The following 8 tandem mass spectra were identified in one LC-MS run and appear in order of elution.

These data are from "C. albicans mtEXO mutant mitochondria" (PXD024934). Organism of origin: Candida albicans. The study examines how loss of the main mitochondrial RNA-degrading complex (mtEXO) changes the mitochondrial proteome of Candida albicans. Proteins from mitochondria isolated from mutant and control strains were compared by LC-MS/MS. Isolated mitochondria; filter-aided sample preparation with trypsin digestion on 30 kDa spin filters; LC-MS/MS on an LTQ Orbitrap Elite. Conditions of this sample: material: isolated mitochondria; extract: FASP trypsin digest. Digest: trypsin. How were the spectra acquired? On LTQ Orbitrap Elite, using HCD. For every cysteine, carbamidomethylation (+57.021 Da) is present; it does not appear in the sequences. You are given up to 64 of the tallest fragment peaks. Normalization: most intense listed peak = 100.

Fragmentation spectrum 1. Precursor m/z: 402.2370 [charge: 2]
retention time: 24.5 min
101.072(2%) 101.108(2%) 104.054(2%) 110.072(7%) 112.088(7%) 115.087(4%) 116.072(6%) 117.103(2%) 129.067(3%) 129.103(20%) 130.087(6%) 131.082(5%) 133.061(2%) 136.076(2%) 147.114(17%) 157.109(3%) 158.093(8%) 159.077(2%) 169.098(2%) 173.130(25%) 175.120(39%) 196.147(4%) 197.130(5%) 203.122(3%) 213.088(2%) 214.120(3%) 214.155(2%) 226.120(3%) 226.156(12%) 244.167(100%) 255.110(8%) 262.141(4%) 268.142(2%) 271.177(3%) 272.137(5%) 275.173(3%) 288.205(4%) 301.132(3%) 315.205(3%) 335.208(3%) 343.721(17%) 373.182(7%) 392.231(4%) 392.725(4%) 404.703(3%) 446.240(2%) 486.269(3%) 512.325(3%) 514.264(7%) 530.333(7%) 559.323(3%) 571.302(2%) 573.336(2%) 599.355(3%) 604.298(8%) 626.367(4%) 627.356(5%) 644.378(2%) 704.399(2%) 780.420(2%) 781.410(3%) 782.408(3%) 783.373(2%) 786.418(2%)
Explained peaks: 147.114 is y1 | 275.173 is y3 | 704.399 is y7 | 214.120 is b2 | 129.103 is y1-H2O | 130.087 is y1-NH3 | 573.336 is y6-NH3 | 101.108 is imm(K)
Candidate: VNTTIGAK
Est. probability: 0.90
Mass error: +5.7 ppm | Matched intensity: 13% | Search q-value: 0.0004 | Protein: Nan1p (NAN1, Q5AFB9) | Species: Candida albicans

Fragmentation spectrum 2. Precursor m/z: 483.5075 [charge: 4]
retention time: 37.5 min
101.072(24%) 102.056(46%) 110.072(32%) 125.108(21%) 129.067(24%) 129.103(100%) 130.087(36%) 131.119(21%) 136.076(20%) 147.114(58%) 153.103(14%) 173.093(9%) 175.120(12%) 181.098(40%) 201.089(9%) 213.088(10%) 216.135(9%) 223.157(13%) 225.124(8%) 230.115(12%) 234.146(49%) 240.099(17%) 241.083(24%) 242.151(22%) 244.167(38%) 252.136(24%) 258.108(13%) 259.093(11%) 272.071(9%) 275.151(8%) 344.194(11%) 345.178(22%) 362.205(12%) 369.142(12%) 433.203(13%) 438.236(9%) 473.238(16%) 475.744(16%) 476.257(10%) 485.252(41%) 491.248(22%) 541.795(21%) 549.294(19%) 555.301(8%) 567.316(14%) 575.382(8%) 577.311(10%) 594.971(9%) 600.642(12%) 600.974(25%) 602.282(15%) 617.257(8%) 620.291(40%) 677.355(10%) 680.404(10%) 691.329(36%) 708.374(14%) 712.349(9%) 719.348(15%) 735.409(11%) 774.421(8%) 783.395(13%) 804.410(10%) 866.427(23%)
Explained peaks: 147.114 is y1 | 234.146 is y2 | 362.205 is y3 | 491.248 is y4 | 620.291 is y5 | 691.329 is y6 | 804.410 is y7 | 242.151 is b2 | 129.103 is y1-H2O | 130.087 is y1-NH3 | 216.135 is y2-H2O | 344.194 is y3-H2O | 345.178 is y3-NH3 | 173.093 is y3-NH3^2 | 473.238 is y4-H2O | 602.282 is y5-H2O | 225.124 is b2-NH3 | 555.301 is b9-H2O^2 | 101.072 is imm(Q) | 102.056 is imm(E)
Candidate: IQEEIKKEELAEEQSK
Est. probability: 0.99
Mass error: +5.9 ppm | Matched intensity: 44% | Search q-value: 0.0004 | Protein: DUF1682 family protein (CAALFM_C207010WA, A0A1D8PHU4) | Species: Candida albicans

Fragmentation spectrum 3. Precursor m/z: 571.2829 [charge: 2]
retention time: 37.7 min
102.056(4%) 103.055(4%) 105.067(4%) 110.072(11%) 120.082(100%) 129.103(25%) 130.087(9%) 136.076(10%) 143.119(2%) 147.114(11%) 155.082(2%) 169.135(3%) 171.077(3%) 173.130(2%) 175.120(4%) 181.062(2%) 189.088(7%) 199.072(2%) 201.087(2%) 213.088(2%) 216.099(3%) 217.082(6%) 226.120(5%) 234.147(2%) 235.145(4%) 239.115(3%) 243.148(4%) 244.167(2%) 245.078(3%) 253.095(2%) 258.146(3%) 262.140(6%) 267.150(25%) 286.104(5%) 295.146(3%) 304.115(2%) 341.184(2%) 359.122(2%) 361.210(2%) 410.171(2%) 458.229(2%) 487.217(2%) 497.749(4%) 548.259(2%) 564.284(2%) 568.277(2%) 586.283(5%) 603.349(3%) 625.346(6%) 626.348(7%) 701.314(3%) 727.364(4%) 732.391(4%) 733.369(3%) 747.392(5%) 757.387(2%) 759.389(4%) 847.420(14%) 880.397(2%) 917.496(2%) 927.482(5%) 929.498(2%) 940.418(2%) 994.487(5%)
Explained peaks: 147.114 is y1 | 262.140 is y2 | 361.210 is y3 | 603.349 is y5 | 732.391 is y6 | 847.420 is y7 | 994.487 is y8 | 497.749 is y8^2 | 295.146 is b2 | 410.171 is b3 | 129.103 is y1-H2O | 130.087 is y1-NH3 | 267.150 is a2 | 217.082 is int DE-CO | 243.148 is int NK | 245.078 is int DE | 359.122 is int DEN | 487.217 is int DENK | 102.056 is imm(E) | 120.082 is imm(F)
Candidate: FFDENKVDK
Est. probability: 0.99
Mass error: +5.3 ppm | Matched intensity: 61% | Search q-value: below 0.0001 | Protein: Uncharacterized protein (CAALFM_C202170WA, A0A1D8PGJ8) | Species: Candida albicans

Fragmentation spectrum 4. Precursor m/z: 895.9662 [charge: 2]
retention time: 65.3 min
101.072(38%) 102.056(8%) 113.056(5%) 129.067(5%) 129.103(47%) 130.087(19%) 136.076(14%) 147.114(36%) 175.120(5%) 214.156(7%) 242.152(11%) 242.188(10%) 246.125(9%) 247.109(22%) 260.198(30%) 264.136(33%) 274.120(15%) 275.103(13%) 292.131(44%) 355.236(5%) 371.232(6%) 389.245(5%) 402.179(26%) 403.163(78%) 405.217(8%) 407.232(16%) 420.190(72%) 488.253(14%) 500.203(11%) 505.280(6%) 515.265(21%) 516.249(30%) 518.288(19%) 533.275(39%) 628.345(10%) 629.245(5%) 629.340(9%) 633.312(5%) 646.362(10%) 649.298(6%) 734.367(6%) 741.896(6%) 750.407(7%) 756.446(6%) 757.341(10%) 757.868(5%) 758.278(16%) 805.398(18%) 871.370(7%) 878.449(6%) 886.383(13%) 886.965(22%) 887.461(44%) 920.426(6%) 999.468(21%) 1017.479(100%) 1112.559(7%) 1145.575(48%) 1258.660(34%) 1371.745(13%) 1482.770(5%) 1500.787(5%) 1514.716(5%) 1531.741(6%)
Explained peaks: 147.114 is y1 | 260.198 is y2 | 389.245 is y3 | 518.288 is y4 | 633.312 is y5 | 734.367 is y6 | 805.398 is y7 | 920.426 is y8 | 1017.479 is y9 | 1145.575 is y10 | 1258.660 is y11 | 1371.745 is y12 | 750.407 is y13^2 | 292.131 is b2 | 420.190 is b3 | 533.275 is b4 | 646.362 is b5 | 1531.741 is b13 | 129.103 is y1-H2O | 130.087 is y1-NH3 | 242.188 is y2-H2O | 371.232 is y3-H2O | 999.468 is y9-H2O | 1482.770 is y13-NH3 | 741.896 is y13-NH3^2 | 274.120 is b2-H2O | 275.103 is b2-NH3 | 402.179 is b3-H2O | 403.163 is b3-NH3 | 515.265 is b4-H2O | 516.249 is b4-NH3 | 628.345 is b5-H2O | 756.446 is b6-H2O | 1514.716 is b13-NH3 | 101.072 is a1 | 264.136 is a2 | 505.280 is a4 | 886.965 is precursor-H2O^2 | 887.461 is precursor-NH3^2 | 214.156 is int QI-CO | 242.152 is int QI | 355.236 is int QII | 405.217 is int YQI | 500.203 is int PDATD | 629.245 is int PDATDE | 102.056 is imm(E) | 136.076 is imm(Y)
Candidate: QYQIIKPDATDEEIK
Est. probability: 0.99
Mass error: +4.5 ppm | Matched intensity: 87% | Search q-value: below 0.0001 | Protein: Protein transport protein SSO2 (SSO2, Q59YF0) | Species: Candida albicans

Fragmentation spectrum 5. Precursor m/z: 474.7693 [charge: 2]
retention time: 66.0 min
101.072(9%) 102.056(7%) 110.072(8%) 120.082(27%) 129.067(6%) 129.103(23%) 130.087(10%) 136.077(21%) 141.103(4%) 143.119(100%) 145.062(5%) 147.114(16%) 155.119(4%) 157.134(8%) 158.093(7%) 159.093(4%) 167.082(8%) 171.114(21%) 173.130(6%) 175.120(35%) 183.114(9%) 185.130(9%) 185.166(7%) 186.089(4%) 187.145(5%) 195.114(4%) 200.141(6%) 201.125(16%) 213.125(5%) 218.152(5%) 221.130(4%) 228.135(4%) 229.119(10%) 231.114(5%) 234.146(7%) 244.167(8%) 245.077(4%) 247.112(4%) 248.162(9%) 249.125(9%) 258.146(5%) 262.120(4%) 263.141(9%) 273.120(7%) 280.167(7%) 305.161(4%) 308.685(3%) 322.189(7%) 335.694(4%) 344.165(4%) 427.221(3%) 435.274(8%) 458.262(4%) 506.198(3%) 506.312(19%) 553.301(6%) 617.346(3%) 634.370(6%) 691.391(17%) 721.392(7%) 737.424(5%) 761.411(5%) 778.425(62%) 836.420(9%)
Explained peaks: 175.120 is y1 | 322.189 is y2 | 435.274 is y3 | 506.312 is y4 | 634.370 is y5 | 691.391 is y6 | 778.425 is y7 | 171.114 is b2 | 258.146 is b3 | 158.093 is y1-NH3 | 305.161 is y2-NH3 | 617.346 is y5-NH3 | 143.119 is a2 | 145.062 is int SG | 157.134 is int AL-CO | 173.130 is int IS-CO | 183.114 is int IS-H2O | 185.130 is int AL | 186.089 is int GQ | 201.125 is int IS | 273.120 is int SGQ | 101.072 is imm(Q) | 120.082 is imm(F)
Candidate: GISGQALFR
Est. probability: 0.99
Mass error: +5.5 ppm | Matched intensity: 58% | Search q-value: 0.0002 | Protein: Small ribosomal subunit protein uS8m (CAALFM_C202270CA, Q5ALN2) | Species: Candida albicans

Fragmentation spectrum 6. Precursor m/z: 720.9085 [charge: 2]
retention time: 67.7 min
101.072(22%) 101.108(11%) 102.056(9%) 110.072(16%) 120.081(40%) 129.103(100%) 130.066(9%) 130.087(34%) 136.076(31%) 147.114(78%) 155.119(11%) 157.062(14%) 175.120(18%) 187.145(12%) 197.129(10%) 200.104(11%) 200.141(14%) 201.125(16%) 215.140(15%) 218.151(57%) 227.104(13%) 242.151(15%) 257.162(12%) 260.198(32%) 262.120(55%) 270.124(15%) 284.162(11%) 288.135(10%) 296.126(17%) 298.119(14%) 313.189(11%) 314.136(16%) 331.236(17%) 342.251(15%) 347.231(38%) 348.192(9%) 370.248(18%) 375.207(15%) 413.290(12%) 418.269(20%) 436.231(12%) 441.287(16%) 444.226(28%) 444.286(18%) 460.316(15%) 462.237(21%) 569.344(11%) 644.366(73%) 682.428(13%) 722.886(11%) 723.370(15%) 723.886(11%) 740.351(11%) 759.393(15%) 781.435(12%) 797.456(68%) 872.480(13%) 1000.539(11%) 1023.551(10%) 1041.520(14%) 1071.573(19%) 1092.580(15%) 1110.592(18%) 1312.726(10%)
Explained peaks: 147.114 is y1 | 218.151 is y2 | 331.236 is y3 | 418.269 is y4 | 644.366 is y6 | 759.393 is y7 | 872.480 is y8 | 1000.539 is y9 | 1071.573 is y10 | 1312.726 is y13 | 257.162 is b3 | 370.248 is b4 | 441.287 is b5 | 569.344 is b6 | 682.428 is b7 | 797.456 is b8 | 1023.551 is b10 | 1110.592 is b11 | 129.103 is y1-H2O | 130.087 is y1-NH3 | 200.141 is y2-H2O | 201.125 is y2-NH3 | 1092.580 is b11-H2O | 101.108 is a1 | 342.251 is a4 | 413.290 is a5 | 200.104 is int AQ | 227.104 is int PE | 242.151 is int QI | 296.126 is int PES-H2O | 313.189 is int LAQ | 314.136 is int PES | 101.072 is imm(Q) | 102.056 is imm(E)
Candidate: KGALAQIDPESIAK
Est. probability: 0.99
Mass error: +2.8 ppm | Matched intensity: 60% | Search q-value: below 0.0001 | Protein: Vesicular-fusion protein SEC18 (SEC18, P34732) | Species: Candida albicans

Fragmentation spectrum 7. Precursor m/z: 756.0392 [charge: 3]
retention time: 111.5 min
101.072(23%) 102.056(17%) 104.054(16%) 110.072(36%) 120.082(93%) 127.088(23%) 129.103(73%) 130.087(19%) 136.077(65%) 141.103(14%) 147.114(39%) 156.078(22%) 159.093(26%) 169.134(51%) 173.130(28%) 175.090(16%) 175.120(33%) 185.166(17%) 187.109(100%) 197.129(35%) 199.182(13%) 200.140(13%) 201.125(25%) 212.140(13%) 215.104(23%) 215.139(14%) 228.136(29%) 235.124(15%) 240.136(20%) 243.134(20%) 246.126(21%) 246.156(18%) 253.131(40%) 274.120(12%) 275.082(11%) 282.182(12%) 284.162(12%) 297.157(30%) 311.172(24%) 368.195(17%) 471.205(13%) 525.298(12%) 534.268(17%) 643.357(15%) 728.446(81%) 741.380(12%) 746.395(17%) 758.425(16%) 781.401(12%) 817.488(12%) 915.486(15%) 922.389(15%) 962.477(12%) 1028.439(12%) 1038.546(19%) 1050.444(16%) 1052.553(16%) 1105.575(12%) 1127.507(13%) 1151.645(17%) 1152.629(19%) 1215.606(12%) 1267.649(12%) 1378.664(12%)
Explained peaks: 175.120 is y1 | 525.298 is y4 | 915.486 is y7 | 1052.553 is y8 | 1215.606 is y9 | 1378.664 is y10 | 746.395 is y11^2 | 215.104 is b2 | 187.109 is a2 | 102.056 is imm(E) | 110.072 is imm(H) | 120.082 is imm(F) | 136.077 is imm(Y)
Candidate: DVEGLNFLYYHNLYHNVR
Est. probability: 0.90
Mass error: -0.4 ppm | Matched intensity: 29% | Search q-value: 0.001 | Protein: Methylenetetrahydrofolate dehydrogenase [NAD(+)] (CAALFM_C404720WA, A0A1D8PM44) | Species: Candida albicans

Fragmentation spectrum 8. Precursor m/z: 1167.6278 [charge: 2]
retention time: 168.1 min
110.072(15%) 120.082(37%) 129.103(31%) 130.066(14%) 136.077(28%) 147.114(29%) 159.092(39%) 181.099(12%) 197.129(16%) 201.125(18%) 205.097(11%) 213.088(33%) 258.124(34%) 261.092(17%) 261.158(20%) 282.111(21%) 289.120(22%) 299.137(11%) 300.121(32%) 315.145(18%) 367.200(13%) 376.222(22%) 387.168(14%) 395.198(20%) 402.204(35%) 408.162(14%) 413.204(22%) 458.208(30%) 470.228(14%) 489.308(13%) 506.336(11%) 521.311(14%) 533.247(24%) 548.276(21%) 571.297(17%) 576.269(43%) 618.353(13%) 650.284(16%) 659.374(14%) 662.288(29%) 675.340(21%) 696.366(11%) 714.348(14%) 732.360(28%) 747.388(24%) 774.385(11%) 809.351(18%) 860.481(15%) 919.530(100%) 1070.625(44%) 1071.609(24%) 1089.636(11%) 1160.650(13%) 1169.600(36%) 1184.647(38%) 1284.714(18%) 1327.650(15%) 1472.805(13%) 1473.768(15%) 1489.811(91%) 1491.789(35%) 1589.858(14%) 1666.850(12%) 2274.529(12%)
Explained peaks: 147.114 is y1 | 261.158 is y2 | 521.311 is y4 | 919.530 is y8 | 1089.636 is y10 | 1489.811 is y14 | 470.228 is b5 | 129.103 is y1-H2O | 1472.805 is y14-NH3 | 282.111 is int PDS-H2O | 300.121 is int PDS | 413.204 is int IPDS | 458.208 is int PTMAG | 571.297 is int PTMAGI | 576.269 is int PDSLY | 675.340 is int PDSLYV | 120.082 is imm(F) | 136.077 is imm(Y)
Candidate: GIPDSLYVPTMAGIPTSLFLNK
Est. probability: 0.90
Mass error: +3.0 ppm | Matched intensity: 39% | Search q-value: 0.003 | Protein: NADH dehydrogenase (Ubiquinone) complex I, assembly factor 6 (NDU1, A0A1D8PJ15) | Species: Candida albicans